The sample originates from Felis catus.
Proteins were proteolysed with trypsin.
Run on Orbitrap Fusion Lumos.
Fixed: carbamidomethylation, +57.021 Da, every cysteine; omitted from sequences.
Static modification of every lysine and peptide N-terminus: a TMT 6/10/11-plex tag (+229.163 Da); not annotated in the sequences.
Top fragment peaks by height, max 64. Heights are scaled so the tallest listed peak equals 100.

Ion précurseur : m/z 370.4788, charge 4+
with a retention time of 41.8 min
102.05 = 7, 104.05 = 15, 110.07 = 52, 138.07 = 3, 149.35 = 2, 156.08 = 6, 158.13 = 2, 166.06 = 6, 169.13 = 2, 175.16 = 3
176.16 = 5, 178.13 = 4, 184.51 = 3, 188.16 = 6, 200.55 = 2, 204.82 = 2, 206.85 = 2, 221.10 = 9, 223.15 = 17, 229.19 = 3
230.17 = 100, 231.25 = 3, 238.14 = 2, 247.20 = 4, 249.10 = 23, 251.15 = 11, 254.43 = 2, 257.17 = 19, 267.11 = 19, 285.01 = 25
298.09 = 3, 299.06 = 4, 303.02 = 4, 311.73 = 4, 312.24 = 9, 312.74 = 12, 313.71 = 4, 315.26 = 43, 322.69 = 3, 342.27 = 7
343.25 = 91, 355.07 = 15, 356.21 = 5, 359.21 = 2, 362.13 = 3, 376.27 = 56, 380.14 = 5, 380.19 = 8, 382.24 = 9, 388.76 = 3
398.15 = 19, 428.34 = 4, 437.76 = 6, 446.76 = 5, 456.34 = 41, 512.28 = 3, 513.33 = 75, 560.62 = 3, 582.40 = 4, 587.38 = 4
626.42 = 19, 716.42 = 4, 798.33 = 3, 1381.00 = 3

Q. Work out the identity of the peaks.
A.
* 376.27 = y1 +K
* 513.33 = y2 +H
* 257.17 = y2++
* 626.42 = y3 +I
* 313.71 = y3++
* 382.24 = y4++ +H
* 446.76 = y5++ +E
* 512.28 = y6++ +M
* 343.25 = b1 +I
* 456.34 = b2 +L
* 587.38 = b3 +M
* 716.42 = b4 +E
* 437.76 = y5-H2O++
* 315.26 = a1
* 428.34 = a2
* 223.15 = internal-HI-CO
* 249.10 = internal-EH-H2O
* 251.15 = internal-HI
* 267.11 = internal-EH
* 380.14 = internal-MEH-H2O
* 380.19 = internal-EHI
* 398.15 = internal-MEH
* 102.05 = E immonium
* 104.05 = M immonium
* 110.07 = H immonium
* 230.17 = whole tag

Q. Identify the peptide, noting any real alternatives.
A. ILMEHIHK
P(correct): 99%

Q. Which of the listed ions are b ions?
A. b1, b2, b3 and b4.

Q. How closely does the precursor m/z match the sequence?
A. +1.1 ppm, based on a calculated m/z of 370.4784.

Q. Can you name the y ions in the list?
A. y1, y2, y3, y4, y5 and y6.

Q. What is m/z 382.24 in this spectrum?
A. The m/z 382.24 peak is y4++, meaning the last 4 residues (HIHK), charge 2+.